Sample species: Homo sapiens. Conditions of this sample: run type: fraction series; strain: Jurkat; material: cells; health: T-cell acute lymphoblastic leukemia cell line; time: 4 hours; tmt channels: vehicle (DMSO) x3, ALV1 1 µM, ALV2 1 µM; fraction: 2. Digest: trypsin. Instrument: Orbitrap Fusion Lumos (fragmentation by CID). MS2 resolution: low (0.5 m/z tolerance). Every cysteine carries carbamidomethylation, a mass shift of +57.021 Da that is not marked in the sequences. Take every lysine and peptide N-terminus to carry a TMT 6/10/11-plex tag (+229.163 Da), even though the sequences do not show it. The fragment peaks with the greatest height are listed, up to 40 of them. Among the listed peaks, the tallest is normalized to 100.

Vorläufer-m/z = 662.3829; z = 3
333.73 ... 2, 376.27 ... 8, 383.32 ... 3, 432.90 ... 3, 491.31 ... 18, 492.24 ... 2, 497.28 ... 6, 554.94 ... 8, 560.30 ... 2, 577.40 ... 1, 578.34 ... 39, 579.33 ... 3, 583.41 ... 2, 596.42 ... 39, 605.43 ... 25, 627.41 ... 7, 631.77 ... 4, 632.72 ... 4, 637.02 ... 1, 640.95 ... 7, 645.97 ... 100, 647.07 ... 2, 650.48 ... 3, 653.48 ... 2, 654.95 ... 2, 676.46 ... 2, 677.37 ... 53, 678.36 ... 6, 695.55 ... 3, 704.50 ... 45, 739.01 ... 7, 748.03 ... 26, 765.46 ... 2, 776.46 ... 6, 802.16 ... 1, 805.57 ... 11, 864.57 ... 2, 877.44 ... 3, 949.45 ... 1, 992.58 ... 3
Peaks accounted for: y1 = 376.27, y2 = 491.31, y3 = 578.34, y4 = 677.37, y5 = 776.46, y6 = 877.44, y7 = 992.58, b5 = 765.46, b5²⁺ = 383.32, b6 = 864.57, b6²⁺ = 432.90, b8²⁺ = 554.94, b9²⁺ = 605.43, b11²⁺ = 704.50, b12²⁺ = 748.03, b13²⁺ = 805.57, y3-H2O = 560.30, b9-H2O²⁺ = 596.42, b10-H2O²⁺ = 645.97, b11-H2O²⁺ = 695.55, b12-H2O²⁺ = 739.01, y2 isotope = 492.24, y3 isotope = 579.33, y4 isotope = 678.36
Suggested sequence: ISHVVVEDTVVSDK
Estimated confidence: 99%
Other candidates: none found
Modified residues: only the fixed ones
Chemical formula: C82[13C]8H151N19[15N]2O28
Calculated monoisotopic mass: 1984.1247 Da
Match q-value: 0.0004
Source protein: Wings apart-like protein homolog (WAPL, Q7Z5K2)
Protein positions: 119-132
Residues the ladder does not order: I1-V5